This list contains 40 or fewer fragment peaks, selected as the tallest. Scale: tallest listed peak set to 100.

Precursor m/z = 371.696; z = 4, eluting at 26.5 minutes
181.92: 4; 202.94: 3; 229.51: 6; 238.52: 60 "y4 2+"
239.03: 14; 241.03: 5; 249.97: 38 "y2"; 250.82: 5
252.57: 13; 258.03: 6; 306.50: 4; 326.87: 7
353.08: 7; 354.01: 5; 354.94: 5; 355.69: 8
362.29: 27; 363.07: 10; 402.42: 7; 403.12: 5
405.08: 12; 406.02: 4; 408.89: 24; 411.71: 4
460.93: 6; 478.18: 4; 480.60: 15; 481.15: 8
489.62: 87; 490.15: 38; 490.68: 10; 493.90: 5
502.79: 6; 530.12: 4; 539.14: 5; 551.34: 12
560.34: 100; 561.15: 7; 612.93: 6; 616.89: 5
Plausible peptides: {"RGIHVDQSDLLCK": 0.40}

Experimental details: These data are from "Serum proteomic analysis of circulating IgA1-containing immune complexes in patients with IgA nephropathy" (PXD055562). Species of origin: Homo sapiens. Digest: trypsin. Note that the instrument was LTQ Orbitrap Velos. Expect fragment mass errors of up to 0.5 m/z.